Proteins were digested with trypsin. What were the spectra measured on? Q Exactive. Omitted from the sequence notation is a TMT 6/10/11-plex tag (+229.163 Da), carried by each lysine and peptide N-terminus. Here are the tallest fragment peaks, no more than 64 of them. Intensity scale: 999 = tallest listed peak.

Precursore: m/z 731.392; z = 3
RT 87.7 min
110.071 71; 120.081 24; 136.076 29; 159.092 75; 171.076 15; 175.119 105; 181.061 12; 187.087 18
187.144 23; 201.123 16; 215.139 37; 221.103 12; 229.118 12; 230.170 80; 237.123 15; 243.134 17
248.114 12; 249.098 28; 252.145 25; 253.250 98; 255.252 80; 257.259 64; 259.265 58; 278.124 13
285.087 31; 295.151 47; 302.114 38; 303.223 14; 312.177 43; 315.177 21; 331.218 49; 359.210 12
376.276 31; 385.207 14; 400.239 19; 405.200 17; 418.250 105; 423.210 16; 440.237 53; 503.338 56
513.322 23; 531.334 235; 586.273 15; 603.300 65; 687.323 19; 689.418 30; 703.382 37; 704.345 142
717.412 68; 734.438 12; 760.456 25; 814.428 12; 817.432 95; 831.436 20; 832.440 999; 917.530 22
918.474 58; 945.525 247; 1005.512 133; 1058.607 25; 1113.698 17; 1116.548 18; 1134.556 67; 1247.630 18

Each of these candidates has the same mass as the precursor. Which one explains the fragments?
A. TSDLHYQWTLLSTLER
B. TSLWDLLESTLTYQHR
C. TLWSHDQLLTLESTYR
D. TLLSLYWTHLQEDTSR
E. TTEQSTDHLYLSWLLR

B
b and y ions matched: 3 for A, 17 for B, 3 for C, 2 for D and 2 for E.

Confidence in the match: 0.99
Peaks accounted for: H immonium (110.071); Y immonium (136.076); W immonium (159.092); y1 (175.119); int(TL-CO) (187.144); int(SL) (201.123); int(TL) (215.139); int(DL) (229.118); whole tag (230.170); int(LE) (243.134); y2-NH3 (295.151); int(WD) (302.114); a1 (303.223); y2 (312.177); b1 (331.218); b2-H2O (400.239); b2 (418.250); y3-NH3 (423.210); y3 (440.237); a3 (503.338); b3-H2O (513.322); b3 (531.334); y4-NH3 (586.273); y4 (603.300); y5-NH3 (687.323); a4 (689.418); y5 (704.345); b4 (717.412); b5-H2O (814.428); y6 (817.432); b5 (832.440); a6 (917.530); y7 (918.474); b6 (945.525); y8 (1005.512); b7 (1058.607); y9-H2O (1116.548); y9 (1134.556); y10 (1247.630)